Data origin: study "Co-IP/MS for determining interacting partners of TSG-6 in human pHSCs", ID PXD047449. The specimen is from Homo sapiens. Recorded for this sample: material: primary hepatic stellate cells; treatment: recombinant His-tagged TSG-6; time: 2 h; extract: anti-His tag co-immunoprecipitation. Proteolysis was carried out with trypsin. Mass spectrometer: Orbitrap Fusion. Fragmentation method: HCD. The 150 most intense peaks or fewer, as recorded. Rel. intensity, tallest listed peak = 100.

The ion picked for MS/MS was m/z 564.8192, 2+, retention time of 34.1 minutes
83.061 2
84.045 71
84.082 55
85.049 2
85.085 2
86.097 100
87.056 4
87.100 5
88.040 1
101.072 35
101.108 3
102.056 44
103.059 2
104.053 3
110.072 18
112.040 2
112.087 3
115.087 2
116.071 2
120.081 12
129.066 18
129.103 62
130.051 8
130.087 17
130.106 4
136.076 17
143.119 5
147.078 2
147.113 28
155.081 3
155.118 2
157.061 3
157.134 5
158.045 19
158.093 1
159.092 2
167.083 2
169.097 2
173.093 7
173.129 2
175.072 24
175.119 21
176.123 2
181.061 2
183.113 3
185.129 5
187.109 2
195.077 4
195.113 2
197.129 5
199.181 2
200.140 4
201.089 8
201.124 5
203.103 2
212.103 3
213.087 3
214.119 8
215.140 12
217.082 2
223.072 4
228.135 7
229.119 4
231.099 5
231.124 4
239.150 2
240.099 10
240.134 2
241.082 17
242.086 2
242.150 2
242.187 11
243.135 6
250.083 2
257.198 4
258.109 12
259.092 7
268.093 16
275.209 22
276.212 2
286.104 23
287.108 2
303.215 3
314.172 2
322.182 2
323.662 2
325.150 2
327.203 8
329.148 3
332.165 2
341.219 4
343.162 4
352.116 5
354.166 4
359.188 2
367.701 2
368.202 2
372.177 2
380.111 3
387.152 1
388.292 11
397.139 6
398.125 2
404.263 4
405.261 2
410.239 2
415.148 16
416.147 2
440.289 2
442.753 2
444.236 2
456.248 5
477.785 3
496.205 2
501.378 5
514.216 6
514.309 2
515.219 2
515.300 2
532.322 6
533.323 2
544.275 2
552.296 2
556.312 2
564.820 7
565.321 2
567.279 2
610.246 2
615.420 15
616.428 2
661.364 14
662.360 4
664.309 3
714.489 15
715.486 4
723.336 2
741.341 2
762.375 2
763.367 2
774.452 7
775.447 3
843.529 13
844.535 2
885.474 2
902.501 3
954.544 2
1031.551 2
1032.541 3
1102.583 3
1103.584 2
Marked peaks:
y1: 147.113
y2: 275.209
y3: 388.292
y4: 501.378
y5: 615.420
y6: 714.489
y7: 843.529
b1: 158.045
b2: 286.104
b3: 415.148
b4: 514.216
b6: 741.341
y1-H2O: 129.103
y1-NH3: 130.087
y2-H2O: 257.198
y8-NH3++: 477.785
b2-H2O: 268.093
b3-H2O: 397.139
b3-NH3: 398.125
b4-H2O: 496.205
b5-H2O: 610.246
b6-H2O: 723.336
a1: 130.051
a2: 258.109
a3: 387.152
prec++: 564.820
internal EVN-H2O: 325.150
internal VNI: 327.203
internal NIL: 341.219
internal EVN: 343.162
internal VNIL: 440.289
internal EVNI: 456.248
imm. E-H2O: 84.045
imm. K-NH3: 84.082
imm. L/I: 86.097
imm. N: 87.056
imm. Q: 101.072
imm. K: 101.108
imm. E: 102.056
imm. E-H2O iso1: 85.049
imm. K-NH3 iso1: 85.085
imm. L/I iso1: 87.100
imm. E iso1: 103.059
y1-H2O iso1: 130.106
y2 iso1: 276.212
b2 iso1: 287.108
b3 iso1: 416.147
b4 iso1: 515.219
prec++ iso1: 565.321
y5 iso1: 616.428
y7 iso1: 844.535
Call: [Formyl]-EQEVNILKK
Confidence in the match: medium, 80%